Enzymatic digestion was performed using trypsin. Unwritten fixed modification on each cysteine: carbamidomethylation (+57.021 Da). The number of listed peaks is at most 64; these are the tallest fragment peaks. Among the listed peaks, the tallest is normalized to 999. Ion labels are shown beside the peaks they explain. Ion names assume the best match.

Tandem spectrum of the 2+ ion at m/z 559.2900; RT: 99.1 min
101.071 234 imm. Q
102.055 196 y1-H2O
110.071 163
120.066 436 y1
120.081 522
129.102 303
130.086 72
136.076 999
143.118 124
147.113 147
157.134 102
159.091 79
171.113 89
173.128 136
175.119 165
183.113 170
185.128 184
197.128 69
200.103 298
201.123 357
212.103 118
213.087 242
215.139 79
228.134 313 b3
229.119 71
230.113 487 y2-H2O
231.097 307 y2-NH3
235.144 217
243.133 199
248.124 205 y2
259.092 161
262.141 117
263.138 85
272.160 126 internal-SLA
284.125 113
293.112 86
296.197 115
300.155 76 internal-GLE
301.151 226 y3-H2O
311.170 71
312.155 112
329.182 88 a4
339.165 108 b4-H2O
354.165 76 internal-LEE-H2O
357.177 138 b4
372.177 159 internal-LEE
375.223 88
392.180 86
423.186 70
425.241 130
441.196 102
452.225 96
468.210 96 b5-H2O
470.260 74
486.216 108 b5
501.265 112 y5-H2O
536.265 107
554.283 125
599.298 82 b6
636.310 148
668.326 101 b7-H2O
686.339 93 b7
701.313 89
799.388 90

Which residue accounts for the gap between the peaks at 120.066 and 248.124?
Gap of 128.058 observed, consistent with residue mass 128.059 for glutamine (Q).

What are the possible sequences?
GGLEELSLAQT
Probability: 0.99

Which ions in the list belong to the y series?
y1 and y2.

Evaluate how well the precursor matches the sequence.
The m/z calculates to 559.2904, so the error is -0.7 ppm.